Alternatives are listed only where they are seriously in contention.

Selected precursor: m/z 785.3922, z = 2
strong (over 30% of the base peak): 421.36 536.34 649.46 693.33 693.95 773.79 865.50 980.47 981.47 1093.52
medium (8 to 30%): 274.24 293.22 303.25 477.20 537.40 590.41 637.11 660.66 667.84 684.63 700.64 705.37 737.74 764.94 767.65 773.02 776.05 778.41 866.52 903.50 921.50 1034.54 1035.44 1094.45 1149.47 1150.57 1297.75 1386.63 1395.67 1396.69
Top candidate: AIYELDSELDFVR
Est. probability: 99%
Alternatives: none close
Formula: C71H108N16O24; Theoretical neutral mass: 1568.7722 Da; Error: -1.5 ppm; Share of listed intensity explained: 69%; Cleavages seen: 10 of 12; Observed mass: 1568.770 Da; Order not fixed by the main ion series: A1-I2, Y3-E4
Assignments:
274.24 y2
421.36 y3
536.34 y4
649.46 y5
778.41 y6
865.50 y7
980.47 y8
1093.52 y9
693.33 y11(2+)
477.20 b4
590.41 b5
705.37 b6
921.50 b8
1034.54 b9
1149.47 b10
1395.67 b12
903.50 b8-H2O
537.40 y4+i
866.52 y7+i
981.47 y8+i
1094.45 y9+i
1150.57 b10+i
1396.69 b12+i

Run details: The study covers Bathymodiolus thermophilus and Bathymodiolus azoricus. Sample details: material: gill tissue. Digestion protease: trypsin. MS2 resolution: low (0.5 m/z tolerance).